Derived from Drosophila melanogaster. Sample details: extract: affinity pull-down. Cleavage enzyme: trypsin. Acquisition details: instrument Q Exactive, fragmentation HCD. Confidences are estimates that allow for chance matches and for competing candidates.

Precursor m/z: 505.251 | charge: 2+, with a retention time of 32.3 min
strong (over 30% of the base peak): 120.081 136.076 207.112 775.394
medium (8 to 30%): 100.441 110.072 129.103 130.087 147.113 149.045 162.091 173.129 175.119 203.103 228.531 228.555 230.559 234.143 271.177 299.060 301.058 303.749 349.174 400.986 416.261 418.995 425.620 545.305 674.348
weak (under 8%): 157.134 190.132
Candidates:
1. SFTEEQLR (0.99)
Modified residues: none
Molecular formula: C43H68N12O16
Calculated monoisotopic mass: 1008.4876 Da
Share of listed intensity explained: 44%
Source protein: GH21596p (Dmel\CG5023, Q9I7J0)
Position in protein: 132-139
Order not shown by the fragments: S1-F2, Q6-L7
Marked peaks:
ion	m/z
y1	175.119
y3	416.261
y4	545.305
y5	674.348
y6	775.394
y2-NH3	271.177
a2	207.112
F immonium	120.081